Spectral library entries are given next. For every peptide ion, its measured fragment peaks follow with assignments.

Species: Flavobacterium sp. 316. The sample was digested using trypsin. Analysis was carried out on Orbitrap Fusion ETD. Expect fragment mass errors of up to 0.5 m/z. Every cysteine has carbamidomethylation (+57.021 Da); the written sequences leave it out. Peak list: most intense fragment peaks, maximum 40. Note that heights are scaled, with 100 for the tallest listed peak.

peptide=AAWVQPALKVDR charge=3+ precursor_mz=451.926
(129.1 26), (130.1 18), (132.1 15), (141.2 8), (143.1 17) = b(2), (147.1 9), (159.1 100) = immonium W, (160.2 13)
(169.1 13), (170.1 35), (175.2 44) = y(1), (186.1 9), (187.2 23), (208.2 8), (211.2 11), (213.2 8)
(228.1 20), (230.1 12), (241.1 15), (244.2 9), (258.2 43), (259.1 9), (269.1 8), (286.2 11)
(389.2 19) = y(3), (397.2 7), (399.9 37) = y(7)^2, (455.0 41) = y(8)-H2O^2, (455.9 13), (517.4 21) = y(4), (518.4 7) = y(4) isotope, (630.4 18) = y(5)
(631.4 7) = y(5) isotope, (701.5 14) = y(6), (789.5 7), (798.5 83) = y(7), (799.5 36) = y(7) isotope, (800.6 7), (909.5 6) = y(8)-NH3, (926.6 12) = y(8)
Confidence: 0.99